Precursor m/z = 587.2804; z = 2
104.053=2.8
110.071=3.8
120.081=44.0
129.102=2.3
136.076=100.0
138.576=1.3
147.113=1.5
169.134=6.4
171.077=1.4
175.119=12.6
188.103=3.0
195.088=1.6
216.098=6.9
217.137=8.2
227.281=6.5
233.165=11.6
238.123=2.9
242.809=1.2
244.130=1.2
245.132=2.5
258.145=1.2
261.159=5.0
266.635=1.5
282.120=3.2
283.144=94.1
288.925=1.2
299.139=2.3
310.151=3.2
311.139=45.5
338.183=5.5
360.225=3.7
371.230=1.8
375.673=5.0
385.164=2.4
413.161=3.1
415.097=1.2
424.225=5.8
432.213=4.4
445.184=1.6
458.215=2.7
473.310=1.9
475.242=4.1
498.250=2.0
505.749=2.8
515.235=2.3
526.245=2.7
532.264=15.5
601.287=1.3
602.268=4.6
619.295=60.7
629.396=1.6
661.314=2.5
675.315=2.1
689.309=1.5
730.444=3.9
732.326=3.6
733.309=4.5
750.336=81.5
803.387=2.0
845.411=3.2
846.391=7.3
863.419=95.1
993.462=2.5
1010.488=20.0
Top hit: YFLMSGHYR (secure)
Modifications: none
Formula: C55H76N14O13S
Precursor mass error: +2.2 ppm
Backbone bonds with an ion: 8 of 8
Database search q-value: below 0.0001
Order taken from the database: none
Fragment annotation:
- immonium M, 104.053
- immonium H, 110.071
- immonium F, 120.081
- immonium Y, 136.076
- y1, 175.119
- internal GH, 195.088
- internal LM-CO, 217.137
- internal FL-CO, 233.165
- internal LM, 245.132
- internal FL, 261.159
- y4 2+, 266.635
- internal SGH, 282.120
- a2, 283.144
- y5 2+, 310.151
- b2, 311.139
- y2, 338.183
- y6 2+, 375.673
- internal MSGH, 413.161
- b3, 424.225
- y7 2+, 432.213
- internal SGHY, 445.184
- y3-NH3, 458.215
- y3, 475.242
- y8 2+, 505.749
- y4-NH3, 515.235
- y4, 532.264
- y5-H2O, 601.287
- y5-NH3, 602.268
- y5, 619.295
- y6-H2O, 732.326
- y6-NH3, 733.309
- y6, 750.336
- y7-H2O, 845.411
- y7-NH3, 846.391
- y7, 863.419
- y8-NH3, 993.462
- y8, 1010.488
Apparently also in the isolation window: NTNITGVIVNK/2 at m/z 586.84, with y1 147.113, b2 216.098, y3 360.225, y4 473.310, y6 629.396, y7 730.444

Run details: The digestion used trypsin. These are HCD spectra.